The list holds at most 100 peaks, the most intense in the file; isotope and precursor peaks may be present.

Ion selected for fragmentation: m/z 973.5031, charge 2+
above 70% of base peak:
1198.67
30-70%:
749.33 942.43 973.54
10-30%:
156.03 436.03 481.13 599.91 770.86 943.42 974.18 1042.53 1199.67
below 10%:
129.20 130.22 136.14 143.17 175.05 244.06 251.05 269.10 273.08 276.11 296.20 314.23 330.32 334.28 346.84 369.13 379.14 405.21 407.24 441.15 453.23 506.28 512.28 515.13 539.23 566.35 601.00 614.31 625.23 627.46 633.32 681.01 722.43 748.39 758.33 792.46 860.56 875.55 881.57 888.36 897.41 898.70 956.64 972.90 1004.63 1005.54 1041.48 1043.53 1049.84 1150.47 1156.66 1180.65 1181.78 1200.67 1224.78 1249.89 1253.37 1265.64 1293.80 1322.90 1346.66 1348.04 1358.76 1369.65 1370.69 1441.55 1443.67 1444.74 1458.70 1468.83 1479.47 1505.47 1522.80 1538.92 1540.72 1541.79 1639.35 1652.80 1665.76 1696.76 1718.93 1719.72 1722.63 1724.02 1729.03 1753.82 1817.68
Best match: KYLTASQLVPPDNQDTR (confidence 99%)
Elemental formula: C84H136N24O29 | Mass error: +0.6 ppm | Explained intensity: 42% | Cleavages seen: 9 of 16 | Protein match: Phosphatidylinositol 4-kinase alpha (PI4KA, P42356) | Position in protein: 1419-1435 | Residues whose order the peaks leave open: K1-L3, T4-A5, S6-Q7, N13-D15
Annotated peaks:
* 175.05 = y_1 +R
* 276.11 = y_2 +T
* 633.32 = y_5 +NQD
* 748.39 = y_6 +D
* 942.43 = y_8 +PP
* 1041.48 = y_9 +V
* 1369.65 = y_12 +SQL
* 405.21 = b_3 +KYL
* 792.46 = b_7
* 453.23 = b_8^2 +L
* 1004.63 = b_9 +V
* 1198.67 = b_11 +PP
* 599.91 = b_11^2
* 1180.65 = b_11-18
* 1181.78 = b_11-17
* 136.14 = Y immonium
* 943.42 = y_8 iso1
* 1005.54 = b_9 iso1
* 1199.67 = b_11 iso1
* 1370.69 = y_12 iso1

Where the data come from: Sample species: Homo sapiens. GFP-Trap pull-down from transfected HEK cell lysates, on-bead trypsin/LysC digestion, C18 StageTip desalting; nanoLC C18 50 cm, 100 min gradient, Orbitrap Fusion with HCD and ion-trap MS/MS; Sequest HT/Proteome Discoverer search results (.msf). Sample conditions: strain: HEK; material: cell lysate; extract: GFP-Trap immunoprecipitation, on-bead trypsin/LysC digest; time: 2 days after transfection. The digest was prepared with trypsin. The peptide ions were fragmented by HCD; the mass spectrometer was Orbitrap Fusion. Fragment tolerance: 0.5 m/z.